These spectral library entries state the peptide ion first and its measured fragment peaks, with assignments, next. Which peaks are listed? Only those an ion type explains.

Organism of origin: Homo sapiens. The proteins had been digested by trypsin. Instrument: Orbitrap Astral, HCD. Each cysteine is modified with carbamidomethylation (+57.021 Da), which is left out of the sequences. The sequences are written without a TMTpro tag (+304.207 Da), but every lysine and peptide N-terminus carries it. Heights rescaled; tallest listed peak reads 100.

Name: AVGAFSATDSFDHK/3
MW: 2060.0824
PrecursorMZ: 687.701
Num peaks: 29
110.071 55 immonium H
120.080 70 immonium F
294.693 47 y_2++
305.213 35 intact tag
343.202 19 y_3-H2O++
348.257 8 a_1
352.206 18 y_3++
376.253 45 b_1
451.320 100 y_1
460.255 13 y_5-H2O++
469.255 20 y_5++
475.319 24 b_2
532.341 30 b_3
575.382 14 a_4
577.294 7 y_7++
588.380 64 y_2
603.378 90 b_4
682.029 13 parent-NH3+++
703.408 33 y_3
750.445 26 b_5
837.480 27 b_6
850.474 8 y_4
908.528 8 b_7
937.508 15 y_5
1052.533 8 y_6
1124.592 13 b_9
1153.587 7 y_7
1473.716 8 b_12
1474.720 8 b_12 13C
Probability correct: 0.99

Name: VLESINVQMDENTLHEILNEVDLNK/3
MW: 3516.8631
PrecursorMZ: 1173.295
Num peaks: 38
110.071 55 immonium H
228.136 12 IN internal
251.148 13 LH internal
267.110 31 HE internal
305.215 39 intact tag
376.286 16 a_1
380.196 24 LHE internal
404.280 100 b_1
451.321 62 y_1
517.364 44 b_2
565.362 58 y_2
646.408 45 b_3
678.444 47 y_3
733.442 31 b_4
793.472 42 y_4
846.527 28 b_5
892.537 17 y_5
912.499 12 y_13-H2O++
960.568 39 b_6
1006.015 12 b_15-NH3++
1014.518 16 b_15++
1015.027 24 b_15++ 13C
1059.639 52 b_7
1079.038 29 b_16++
1079.545 50 b_16++ 13C
1135.633 22 y_7
1187.690 26 b_8
1192.127 19 b_18++
1231.693 18 y_8-NH3
1248.715 32 y_8
1318.743 13 b_9
1361.797 28 y_9
1473.827 15 y_10-NH3
1490.839 16 y_10
1549.284 14 y_24-NH3++
1562.820 19 b_11
1627.904 17 y_11
1872.990 14 b_14-H2O
Probability correct: 0.99

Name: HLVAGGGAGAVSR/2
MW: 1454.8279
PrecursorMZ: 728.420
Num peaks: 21
110.070 21 immonium H
112.086 15 immonium R-NH3
175.119 9 y_1
245.124 11 y_2-NH3
305.213 26 intact tag
414.278 35 a_1
442.275 95 b_1
503.789 19 b_9-H2O++
512.792 13 b_9++
527.366 20 a_2
548.312 7 b_10++
555.355 30 b_2
641.360 8 b_12++
654.423 21 b_3
719.414 13 parent-H2O++
725.473 7 b_4
731.380 27 y_9
802.418 69 y_10
901.484 66 y_11
1014.569 100 y_12
1077.632 7 b_10-H2O
Probability correct: 0.99

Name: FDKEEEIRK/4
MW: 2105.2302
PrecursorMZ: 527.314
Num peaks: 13
304.212 15 y_2++
305.213 52 intact tag
352.240 16 y_3-NH3++
360.754 100 y_3++
451.319 50 y_1
489.797 15 y_5++
500.311 44 b_3++
513.983 25 y_7+++
564.833 22 b_4++
567.305 28 b_2
590.396 30 y_2-NH3
629.352 28 b_5++
693.872 57 b_6++
Probability correct: 0.99

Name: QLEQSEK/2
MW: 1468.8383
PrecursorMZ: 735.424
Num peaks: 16
305.213 23 intact tag
405.276 29 a_1
433.273 100 b_1
451.321 59 y_1
458.227 15 LEQS internal
546.356 38 b_2
580.361 24 y_2
647.405 23 a_3
667.396 44 y_3
675.399 83 b_3
795.453 24 y_4
803.454 33 b_4
890.486 36 b_5
924.498 28 y_5
1001.522 13 b_6-H2O
1019.531 34 b_6
Probability correct: 0.99